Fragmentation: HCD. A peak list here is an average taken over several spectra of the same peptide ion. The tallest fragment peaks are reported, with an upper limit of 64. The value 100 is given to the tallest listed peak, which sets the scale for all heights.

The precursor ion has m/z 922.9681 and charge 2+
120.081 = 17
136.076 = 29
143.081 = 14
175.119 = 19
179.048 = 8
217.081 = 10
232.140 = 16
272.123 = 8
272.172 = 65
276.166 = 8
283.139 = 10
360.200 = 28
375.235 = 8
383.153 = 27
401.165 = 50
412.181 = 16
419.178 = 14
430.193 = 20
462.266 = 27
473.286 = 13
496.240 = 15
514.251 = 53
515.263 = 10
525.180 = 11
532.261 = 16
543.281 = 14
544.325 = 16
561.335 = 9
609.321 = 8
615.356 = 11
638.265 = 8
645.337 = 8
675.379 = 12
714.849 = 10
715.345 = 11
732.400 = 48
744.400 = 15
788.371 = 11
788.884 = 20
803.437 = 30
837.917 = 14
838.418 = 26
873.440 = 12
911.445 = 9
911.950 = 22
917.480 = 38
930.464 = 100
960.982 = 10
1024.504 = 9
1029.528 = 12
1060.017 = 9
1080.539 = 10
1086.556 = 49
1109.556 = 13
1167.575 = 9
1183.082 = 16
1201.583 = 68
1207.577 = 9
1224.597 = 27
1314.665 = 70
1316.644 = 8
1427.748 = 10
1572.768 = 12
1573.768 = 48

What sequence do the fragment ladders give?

The precursor ion (m/z 922.9681, charge 2+) has a neutral mass of 1843.922 Da.

The y-ion series, read from the C-terminus, with a start of 19.018 (water plus a proton):
y1 175.119: +156.101 = R
y2 276.166: +101.047 = T
y3 375.235: +99.069 = V
y4 462.266: +87.031 = S
y5 561.335: +99.069 = V
y6 675.379: +114.044 = N
y7 732.400: +57.021 = G
y8 803.437: +71.037 = A
y9 917.480: +114.043 = N
y10 1080.539: +163.059 = Y
y11 1167.575: +87.036 = S
y12 1224.597: +57.022 = G
Subtract the last y ion from the whole peptide (MH+): 620.33 = a gap, left open

That gives <gap 620.33>GSYNAGNVSVTR; these steps do not settle the rest.

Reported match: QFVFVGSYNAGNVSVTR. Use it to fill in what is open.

Gap 620.33 -> QFVFV (620.332)
Whole peptide: calculated 1843.922 Da, measured 1843.922.

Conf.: very strong, 99%
Marked peaks:
120.081 imm F
136.076 imm Y
175.119 y1
276.166 y2
375.235 y3
462.266 y4
532.261 y10-NH3^2+
561.335 y5
675.379 y6
732.400 y7
803.437 y8
917.480 y9
1080.539 y10
1167.575 y11
1207.577 y12-NH3
1224.597 y12